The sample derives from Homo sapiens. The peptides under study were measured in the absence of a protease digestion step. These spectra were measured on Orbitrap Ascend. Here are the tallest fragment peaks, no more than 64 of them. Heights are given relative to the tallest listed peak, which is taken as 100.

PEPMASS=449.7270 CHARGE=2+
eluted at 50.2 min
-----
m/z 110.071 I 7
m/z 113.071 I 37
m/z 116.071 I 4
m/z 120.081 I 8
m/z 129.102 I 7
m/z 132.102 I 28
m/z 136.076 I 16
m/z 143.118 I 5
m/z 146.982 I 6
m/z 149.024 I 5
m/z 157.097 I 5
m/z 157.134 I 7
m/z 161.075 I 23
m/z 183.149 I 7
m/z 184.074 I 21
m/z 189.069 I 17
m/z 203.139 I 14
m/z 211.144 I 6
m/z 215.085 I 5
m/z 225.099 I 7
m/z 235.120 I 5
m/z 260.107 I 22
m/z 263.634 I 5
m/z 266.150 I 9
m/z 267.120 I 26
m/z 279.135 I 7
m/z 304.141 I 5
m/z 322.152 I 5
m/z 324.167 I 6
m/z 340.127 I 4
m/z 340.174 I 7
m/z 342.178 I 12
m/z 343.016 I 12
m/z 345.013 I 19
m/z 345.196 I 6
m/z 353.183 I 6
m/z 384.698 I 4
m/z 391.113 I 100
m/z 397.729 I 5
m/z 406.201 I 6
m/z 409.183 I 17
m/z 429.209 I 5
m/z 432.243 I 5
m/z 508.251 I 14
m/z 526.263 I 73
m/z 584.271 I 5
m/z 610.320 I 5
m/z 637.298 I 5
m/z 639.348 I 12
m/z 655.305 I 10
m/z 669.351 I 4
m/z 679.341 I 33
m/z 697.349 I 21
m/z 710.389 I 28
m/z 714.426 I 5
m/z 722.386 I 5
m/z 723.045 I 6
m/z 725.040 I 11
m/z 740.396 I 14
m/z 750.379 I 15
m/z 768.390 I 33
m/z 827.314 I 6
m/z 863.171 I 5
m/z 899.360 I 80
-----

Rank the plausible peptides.
GMALPSHSV
How sure: secure, 99%

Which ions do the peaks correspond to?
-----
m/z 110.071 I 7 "imm H"
m/z 113.071 I 37 "unassigned"
m/z 116.071 I 4 "unassigned"
m/z 120.081 I 8 "unassigned"
m/z 129.102 I 7 "unassigned"
m/z 132.102 I 28 "unassigned"
m/z 136.076 I 16 "unassigned"
m/z 143.118 I 5 "unassigned"
m/z 146.982 I 6 "unassigned"
m/z 149.024 I 5 "unassigned"
m/z 157.097 I 5 "unassigned"
m/z 157.134 I 7 "unassigned"
m/z 161.075 I 23 "a2"
m/z 183.149 I 7 "unassigned"
m/z 184.074 I 21 "unassigned"
m/z 189.069 I 17 "b2"
m/z 203.139 I 14 "unassigned"
m/z 211.144 I 6 "unassigned"
m/z 215.085 I 5 "unassigned"
m/z 225.099 I 7 "unassigned"
m/z 235.120 I 5 "unassigned"
m/z 260.107 I 22 "b3"
m/z 263.634 I 5 "y5 2+"
m/z 266.150 I 9 "unassigned"
m/z 267.120 I 26 "unassigned"
m/z 279.135 I 7 "unassigned"
m/z 304.141 I 5 "int. PSH-H2O"
m/z 322.152 I 5 "int. PSH"
m/z 324.167 I 6 "y3-H2O"
m/z 340.127 I 4 "unassigned"
m/z 340.174 I 7 "unassigned"
m/z 342.178 I 12 "y3"
m/z 343.016 I 12 "unassigned"
m/z 345.013 I 19 "unassigned"
m/z 345.196 I 6 "unassigned"
m/z 353.183 I 6 "unassigned"
m/z 384.698 I 4 "unassigned"
m/z 391.113 I 100 "unassigned"
m/z 397.729 I 5 "unassigned"
m/z 406.201 I 6 "unassigned"
m/z 409.183 I 17 "int. PSHS"
m/z 429.209 I 5 "y4"
m/z 432.243 I 5 "unassigned"
m/z 508.251 I 14 "y5-H2O"
m/z 526.263 I 73 "y5"
m/z 584.271 I 5 "unassigned"
m/z 610.320 I 5 "unassigned"
m/z 637.298 I 5 "unassigned"
m/z 639.348 I 12 "y6"
m/z 655.305 I 10 "unassigned"
m/z 669.351 I 4 "unassigned"
m/z 679.341 I 33 "unassigned"
m/z 697.349 I 21 "unassigned"
m/z 710.389 I 28 "y7"
m/z 714.426 I 5 "unassigned"
m/z 722.386 I 5 "unassigned"
m/z 723.045 I 6 "unassigned"
m/z 725.040 I 11 "unassigned"
m/z 740.396 I 14 "unassigned"
m/z 750.379 I 15 "unassigned"
m/z 768.390 I 33 "unassigned"
m/z 827.314 I 6 "unassigned"
m/z 863.171 I 5 "unassigned"
m/z 899.360 I 80 "unassigned"
-----

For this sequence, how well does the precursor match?
Calculation gives m/z 449.7262, hence an error of +1.8 ppm.

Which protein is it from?
Forkhead box protein F1 (FOXF1, Q12946), residues 205 to 213.

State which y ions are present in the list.
y3, y4, y5, y6 and y7.

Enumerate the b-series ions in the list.
b2 and b3.